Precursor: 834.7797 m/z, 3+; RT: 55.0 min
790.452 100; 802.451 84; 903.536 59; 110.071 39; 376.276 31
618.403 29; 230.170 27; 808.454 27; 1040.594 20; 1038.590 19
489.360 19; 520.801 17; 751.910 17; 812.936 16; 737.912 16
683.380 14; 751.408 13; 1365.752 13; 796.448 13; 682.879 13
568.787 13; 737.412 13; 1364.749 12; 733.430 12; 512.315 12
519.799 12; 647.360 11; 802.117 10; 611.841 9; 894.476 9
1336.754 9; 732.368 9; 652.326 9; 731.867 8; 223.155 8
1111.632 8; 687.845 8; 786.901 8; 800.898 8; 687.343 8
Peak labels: 110.071 immonium H | 230.170 tag ion | 376.276 y(1) | 489.360 y(2) | 512.315 b(3)-98 | 519.799 b(8)-98(2+) | 520.801 y(7)(2+) | 568.787 b(8)(2+) | 611.841 b(10)-98(2+) | 618.403 y(3) | 647.360 b(11)-98(2+) | 682.879 b(12)-98(2+) | 683.380 b(12)-98(2+) M+1 | 687.343 b(11)-18(2+) | 687.845 b(11)-18(2+) M+1 | 731.867 b(12)(2+) | 732.368 b(12)(2+) M+1 | 733.430 y(4) | 751.408 b(13)-98(2+) | 751.910 b(13)-98(2+) M+1 | 790.452 y(5) | 802.117 precursor-98(3+) | 903.536 y(6) | 1038.590 b(8)-98 | 1040.594 y(7) | 1111.632 y(8) | 1364.749 b(12)-98 | 1365.752 b(12)-98 M+1
Assignment: [TMT6plex]-RGS[Phospho]LELGNPSAAHLGDELK[TMT6plex]
Conf.: 0.99
Bonds covered: 9 of 18
From protein: Supervillin (Svil, Q8K4L3)
Protein positions: 958-976
Species: Mus musculus
Order not fixed by the main ion series: R1-N8, P9-A11

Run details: The sample was taken from Mus musculus. Experimental condition: strain: C57BL/6J; material: quadriceps muscle; extract: TiO2 phosphopeptide enrichment (acetyl-lysine flow-through); sex: male; mixed groups: young, aged, aged + Corylin, pooled reference. Cleavage enzyme: trypsin. Analysis was carried out on Orbitrap Fusion Lumos.